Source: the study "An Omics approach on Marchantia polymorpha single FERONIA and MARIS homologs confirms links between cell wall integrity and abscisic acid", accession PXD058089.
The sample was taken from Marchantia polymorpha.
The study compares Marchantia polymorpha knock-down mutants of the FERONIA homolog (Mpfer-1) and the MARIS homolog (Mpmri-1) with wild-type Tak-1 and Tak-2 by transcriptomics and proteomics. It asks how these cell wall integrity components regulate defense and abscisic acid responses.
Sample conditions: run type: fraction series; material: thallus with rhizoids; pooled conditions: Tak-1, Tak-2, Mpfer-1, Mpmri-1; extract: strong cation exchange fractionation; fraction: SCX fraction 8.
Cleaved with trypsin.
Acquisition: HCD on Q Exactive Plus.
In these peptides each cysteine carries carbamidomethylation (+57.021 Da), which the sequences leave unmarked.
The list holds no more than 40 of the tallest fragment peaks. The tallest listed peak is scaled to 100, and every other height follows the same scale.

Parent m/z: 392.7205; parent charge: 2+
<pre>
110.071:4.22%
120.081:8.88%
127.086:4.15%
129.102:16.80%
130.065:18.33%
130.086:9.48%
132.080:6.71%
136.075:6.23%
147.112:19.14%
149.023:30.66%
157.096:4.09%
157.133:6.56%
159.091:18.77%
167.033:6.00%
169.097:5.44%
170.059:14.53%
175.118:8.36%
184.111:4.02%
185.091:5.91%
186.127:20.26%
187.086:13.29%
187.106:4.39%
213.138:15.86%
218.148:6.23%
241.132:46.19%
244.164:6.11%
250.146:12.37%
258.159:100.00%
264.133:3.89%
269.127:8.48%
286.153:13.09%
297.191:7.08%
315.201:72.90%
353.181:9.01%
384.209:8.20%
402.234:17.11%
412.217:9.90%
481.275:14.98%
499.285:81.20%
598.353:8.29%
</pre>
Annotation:
147.112	y1
218.148	y2
315.201	y3
402.234	y4
499.285	y5
250.146	y5++
598.353	y6
286.153	b2
129.102	y1-H2O
130.086	y1-NH3
297.191	y3-H2O
481.275	y5-H2O
258.159	a2
384.209	parent-NH3++
157.096	int PS-CO
169.097	int PA
185.091	int PS
353.181	int PSPA
159.091	imm. W
Peptide candidates:
1. WVPSPAK	99%
Modified residues: none | Calculated mass: 783.4279 Da | Mass error: -1.9 ppm | Intensity explained: 64% | Residues whose order the peaks leave open: none